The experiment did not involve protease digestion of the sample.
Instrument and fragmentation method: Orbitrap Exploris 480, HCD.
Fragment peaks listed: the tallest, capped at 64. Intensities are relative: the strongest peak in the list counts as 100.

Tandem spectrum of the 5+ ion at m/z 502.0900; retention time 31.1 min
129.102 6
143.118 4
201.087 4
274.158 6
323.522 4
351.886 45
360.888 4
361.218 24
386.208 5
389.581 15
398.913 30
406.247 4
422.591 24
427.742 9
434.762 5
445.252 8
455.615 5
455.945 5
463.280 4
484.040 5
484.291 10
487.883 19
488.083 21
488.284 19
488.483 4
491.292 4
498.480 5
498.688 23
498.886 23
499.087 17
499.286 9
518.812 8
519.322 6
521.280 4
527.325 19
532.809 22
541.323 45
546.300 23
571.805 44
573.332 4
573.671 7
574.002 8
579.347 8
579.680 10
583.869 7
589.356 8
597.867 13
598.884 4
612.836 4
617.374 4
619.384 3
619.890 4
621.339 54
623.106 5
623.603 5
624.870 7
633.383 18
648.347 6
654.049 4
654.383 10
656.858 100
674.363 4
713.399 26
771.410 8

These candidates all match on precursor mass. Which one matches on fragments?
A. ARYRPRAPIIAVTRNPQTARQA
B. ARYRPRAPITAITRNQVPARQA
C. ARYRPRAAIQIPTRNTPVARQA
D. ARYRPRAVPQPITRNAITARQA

A (ARYRPRAPIIAVTRNPQTARQA).

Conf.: 99%
Peaks accounted for: 201.087 y2-NH3, 274.158 b4++, 323.522 b8+++, 361.218 b9+++, 386.208 y7++, 398.913 b10+++, 422.591 b11+++, 427.742 b7-NH3++, 445.252 y4, 455.615 b12+++, 455.945 b12+++ isotope, 487.883 y21^5, 488.083 y21^5 isotope, 488.284 y21^5 2nd isotope, 488.483 y21^5 3rd isotope, 498.688 precursor-NH3^5, 498.886 precursor-NH3^5 isotope, 499.087 precursor-NH3^5 2nd isotope, 499.286 precursor-NH3^5 3rd isotope, 521.280 y9++, 532.809 b9-NH3++, 541.323 b9++, 546.300 y5, 571.805 y10++, 579.347 b15+++, 579.680 b15+++ isotope, 589.356 b10-NH3++, 597.867 b10++, 621.339 y11++, 624.870 b11-NH3++, 633.383 b11++, 648.347 y12-NH3++, 654.049 y18+++, 654.383 b17+++, 656.858 y12++, 674.363 y6, 713.399 y13++, 771.410 y7